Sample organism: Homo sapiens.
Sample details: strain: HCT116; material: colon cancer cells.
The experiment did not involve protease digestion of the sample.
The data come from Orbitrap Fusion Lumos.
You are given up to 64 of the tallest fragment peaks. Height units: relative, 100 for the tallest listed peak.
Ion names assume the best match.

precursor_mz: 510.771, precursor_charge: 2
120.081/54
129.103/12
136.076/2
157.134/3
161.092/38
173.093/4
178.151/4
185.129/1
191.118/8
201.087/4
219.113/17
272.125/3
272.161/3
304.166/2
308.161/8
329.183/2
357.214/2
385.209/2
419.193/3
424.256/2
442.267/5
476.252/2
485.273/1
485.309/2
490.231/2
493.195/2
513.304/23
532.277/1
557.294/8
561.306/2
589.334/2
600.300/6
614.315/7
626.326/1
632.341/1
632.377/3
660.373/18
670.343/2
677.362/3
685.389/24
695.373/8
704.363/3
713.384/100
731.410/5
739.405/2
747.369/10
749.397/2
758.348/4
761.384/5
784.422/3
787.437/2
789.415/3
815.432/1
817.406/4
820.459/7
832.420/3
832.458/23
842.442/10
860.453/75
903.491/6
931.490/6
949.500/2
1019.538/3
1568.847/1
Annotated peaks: 161.092 is y2 +AA, 308.161 is y3 +F, 820.459 is y8, 949.500 is y9 +E, 201.087 is b2 +AE, 329.183 is b3 +K, 442.267 is b4 +I, 557.294 is b5 +D, 614.315 is b6 +G, 713.384 is b7 +V, 860.453 is b8 +F, 931.490 is b9 +A, 424.256 is b4-H2O, 695.373 is b7-H2O, 842.442 is b8-H2O, 173.093 is a2, 685.389 is a7, 832.458 is a8, 903.491 is a9, 191.118 is int(FA-CO), 219.113 is int(FA), 272.125 is int(DGV), 304.166 is int(GVF), 357.214 is int(KID), 385.209 is int(IDGV), 419.193 is int(DGVF), 120.081 is imm F
Assignment: AEKIDGVFAA (confidence 0.99)
PTMs: none | Elemental formula: C46H73N11O15 | Calculated monoisotopic mass: 1019.5288 Da | Intensity explained: 75% | Bond coverage: 9 of 9 | Protein: Replication factor C subunit 4 (RFC4, P35249) | Location: 271-280 | Observed mass: 1019.527 Da